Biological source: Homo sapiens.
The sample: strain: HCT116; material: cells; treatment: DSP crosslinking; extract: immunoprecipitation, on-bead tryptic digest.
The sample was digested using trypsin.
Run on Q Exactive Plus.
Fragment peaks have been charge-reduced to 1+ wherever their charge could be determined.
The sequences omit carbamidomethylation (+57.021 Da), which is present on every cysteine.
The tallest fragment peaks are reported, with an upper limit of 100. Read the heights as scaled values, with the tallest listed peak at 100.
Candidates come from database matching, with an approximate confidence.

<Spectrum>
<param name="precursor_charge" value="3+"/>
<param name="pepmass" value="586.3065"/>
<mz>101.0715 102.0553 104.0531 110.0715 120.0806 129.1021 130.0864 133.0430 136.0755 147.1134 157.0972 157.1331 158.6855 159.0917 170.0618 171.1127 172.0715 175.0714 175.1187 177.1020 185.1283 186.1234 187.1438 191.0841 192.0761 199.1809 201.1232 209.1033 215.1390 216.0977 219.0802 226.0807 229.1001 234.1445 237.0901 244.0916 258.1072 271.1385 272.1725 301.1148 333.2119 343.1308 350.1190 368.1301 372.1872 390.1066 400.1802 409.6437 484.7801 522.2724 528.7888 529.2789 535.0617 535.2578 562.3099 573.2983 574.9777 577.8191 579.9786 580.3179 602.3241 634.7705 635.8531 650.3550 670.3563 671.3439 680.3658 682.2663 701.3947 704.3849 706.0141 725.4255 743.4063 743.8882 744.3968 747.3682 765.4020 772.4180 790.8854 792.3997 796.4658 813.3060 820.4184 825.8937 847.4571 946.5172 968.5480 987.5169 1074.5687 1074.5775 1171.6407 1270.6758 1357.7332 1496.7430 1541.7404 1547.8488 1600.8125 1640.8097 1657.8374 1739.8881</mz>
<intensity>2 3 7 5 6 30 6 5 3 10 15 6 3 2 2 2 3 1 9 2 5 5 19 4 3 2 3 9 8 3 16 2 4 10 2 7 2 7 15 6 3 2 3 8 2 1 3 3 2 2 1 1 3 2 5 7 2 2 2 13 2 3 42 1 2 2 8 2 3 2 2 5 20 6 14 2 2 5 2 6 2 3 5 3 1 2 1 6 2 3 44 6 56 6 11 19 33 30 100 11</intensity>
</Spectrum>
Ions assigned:
- imm(Q), 101.0715
- imm(E), 102.0553
- a2, 129.1021
- y1-NH3, 130.0864
- y1, 147.1134
- b2, 157.0972
- GN internal, 172.0715
- NE-CO internal, 216.0977
- NE-H2O internal, 226.0807
- y2, 234.1445
- NE internal, 244.0916
- QE internal, 258.1072
- b3, 271.1385
- GNE internal, 301.1148
- y3, 333.2119
- a4, 372.1872
- b4, 400.1802
- y9-H2O^2, 528.7888
- y9-NH3^2, 529.2789
- y11^2, 635.8531
- y12-H2O^2, 670.3563
- y6, 704.3849
- y13^2, 743.8882
- y14-NH3^2, 792.3997
- y15-H2O^2, 820.4184
- y8, 946.5172
- y9, 1074.5775
- y12, 1357.7332
- y14, 1600.8125
- y15-NH3, 1640.8097
- y15, 1657.8374
Peptide matches:
1. VGNESPVQELKQDVSK, 0.99
Modified residues: none; Chemical formula: C74H125N21O28; Calculated mass: 1755.9003 Da; Share of listed intensity explained: 50%; Cleavages seen: 11 of 15; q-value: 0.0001; From protein: WD repeat-containing protein 44 (WDR44, Q5JSH3); Order taken from the database: P6-V7, E9-L10, K11-D13